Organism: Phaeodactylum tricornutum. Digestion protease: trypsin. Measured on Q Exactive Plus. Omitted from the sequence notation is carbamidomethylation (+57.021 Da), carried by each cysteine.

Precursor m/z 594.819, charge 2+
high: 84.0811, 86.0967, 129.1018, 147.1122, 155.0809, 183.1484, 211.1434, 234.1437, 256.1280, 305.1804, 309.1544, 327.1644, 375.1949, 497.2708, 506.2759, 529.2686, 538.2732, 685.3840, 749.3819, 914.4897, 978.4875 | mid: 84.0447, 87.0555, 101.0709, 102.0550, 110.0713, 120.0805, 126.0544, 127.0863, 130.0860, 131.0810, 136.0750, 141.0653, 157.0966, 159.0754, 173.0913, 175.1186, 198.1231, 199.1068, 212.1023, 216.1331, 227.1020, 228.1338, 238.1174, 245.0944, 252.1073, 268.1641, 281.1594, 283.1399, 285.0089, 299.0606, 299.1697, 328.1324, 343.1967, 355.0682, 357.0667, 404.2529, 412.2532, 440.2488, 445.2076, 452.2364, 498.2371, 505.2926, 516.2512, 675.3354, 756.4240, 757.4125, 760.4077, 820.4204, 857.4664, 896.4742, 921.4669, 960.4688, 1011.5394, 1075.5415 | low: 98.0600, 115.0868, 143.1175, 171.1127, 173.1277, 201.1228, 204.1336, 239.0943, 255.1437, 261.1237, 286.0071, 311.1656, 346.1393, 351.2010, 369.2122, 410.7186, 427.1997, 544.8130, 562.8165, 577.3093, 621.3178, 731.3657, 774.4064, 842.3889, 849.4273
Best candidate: LPGTAPM[Oxidation]TVASK (99%)
Mods: oxidation on M7; Calculated mass: 1187.6220 Da; Intensity explained: 75%; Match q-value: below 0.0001; Taxon: Phaeodactylum tricornutum; Neutral mass: 1187.623 Da
What each peak is: y1 at 147.1122 | y2 at 234.1437 | y3 at 305.1804 | y4 at 404.2529 | y5 at 505.2926 | y7 at 749.3819 | y7(2+) at 375.1949 | y8 at 820.4204 | y9 at 921.4669 | y10 at 978.4875 | y11 at 1075.5415 | y11(2+) at 538.2732 | b2 at 211.1434 | b3 at 268.1641 | b4 at 369.2122 | b5 at 440.2488 | y1-H2O at 129.1018 | y1-NH3 at 130.0860 | y2-H2O at 216.1331 | y7-CH4SO at 685.3840 | y7-H2O at 731.3657 | y7-CH4SO(2+) at 343.1967 | y8-CH4SO at 756.4240 | y9-CH4SO at 857.4664 | y9-H2O(2+) at 452.2364 | y10-CH4SO at 914.4897 | y10-H2O at 960.4688 | y11-CH4SO at 1011.5394 | y11-CH4SO(2+) at 506.2759 | y11-H2O(2+) at 529.2686 | b4-H2O at 351.2010 | a2 at 183.1484 | a5 at 412.2532 | precursor-CH4SO(2+) at 562.8165 | int(PG-CO) at 127.0863 | int(GT-CO) at 131.0810 | int(GT-H2O) at 141.0653 | int(VA-CO) at 143.1175 | int(PG) at 155.0809 | int(GT) at 159.0754 | int(VA) at 171.1127 | int(TA) at 173.0913 | int(TV-CO) at 173.1277 | int(TV) at 201.1228 | int(PGT-H2O) at 238.1174 | int(PM[Oxidation]) at 245.0944 | int(PGT) at 256.1280 | int(PGTA) at 327.1644 | int(PM[Oxidation]T-H2O) at 328.1324 | int(PM[Oxidation]T) at 346.1393 | int(PM[Oxidation]TV) at 445.2076 | imm K-NH3 at 84.0811 | imm L/I at 86.0967